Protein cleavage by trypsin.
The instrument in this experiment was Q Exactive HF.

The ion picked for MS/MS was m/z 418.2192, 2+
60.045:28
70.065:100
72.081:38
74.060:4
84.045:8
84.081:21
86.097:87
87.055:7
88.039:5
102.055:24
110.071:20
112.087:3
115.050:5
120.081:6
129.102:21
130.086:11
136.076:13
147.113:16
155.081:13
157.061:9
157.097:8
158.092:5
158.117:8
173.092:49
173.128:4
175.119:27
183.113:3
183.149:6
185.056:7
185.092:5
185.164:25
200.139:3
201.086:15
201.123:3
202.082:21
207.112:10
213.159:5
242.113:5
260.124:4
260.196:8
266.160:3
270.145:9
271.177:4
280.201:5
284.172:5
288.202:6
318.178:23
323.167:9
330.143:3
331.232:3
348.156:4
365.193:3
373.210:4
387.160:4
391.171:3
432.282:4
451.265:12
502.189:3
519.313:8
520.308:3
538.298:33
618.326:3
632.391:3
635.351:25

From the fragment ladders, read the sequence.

Taking the precursor at m/z 418.2192 with its charge of 2+, we get a neutral mass of 834.424 Da.

Stepping through the y ions from the C-terminus, beginning from water plus a proton (19.018):
y1 175.119: +156.101 = R
y2 288.202: +113.083 = L/I
y3 451.265: +163.063 = Y
y4 538.298: +87.033 = S
y5 635.351: +97.053 = P
The last y ion falls 200.08 short of MH+, which corresponds to a gap (could be A + E, or C + P, in either order)

What the steps support is <200.08>PSYLR; they leave the rest open. I and L are not distinguished.

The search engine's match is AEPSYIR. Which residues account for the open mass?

200.08 = AE (calculated 200.080)
Total: 834.424 Da calculated, 834.424 Da from the precursor.

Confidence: 0.98
Labelled peaks: 70.065 is immonium P | 86.097 is immonium L/I | 173.092 is a2+ | 538.298 is y4+ | 60.045 is immonium S | 175.119 is y1+ | 635.351 is y5+ | 102.055 is immonium E | 318.178 is y5++ | 201.086 is b2+ | 136.076 is immonium Y | 451.265 is y3+ | 270.145 is a3+ | 157.097 is internal PS-CO | 84.045 is immonium E-H2O | 288.202 is y2+ | 185.092 is internal PS | 158.092 is y1-NH3+ | 271.177 is y2-NH3+ | 348.156 is internal PSY | 330.143 is internal PSY-H2O | 618.326 is y5-NH3+ | 112.087 is immonium R-NH3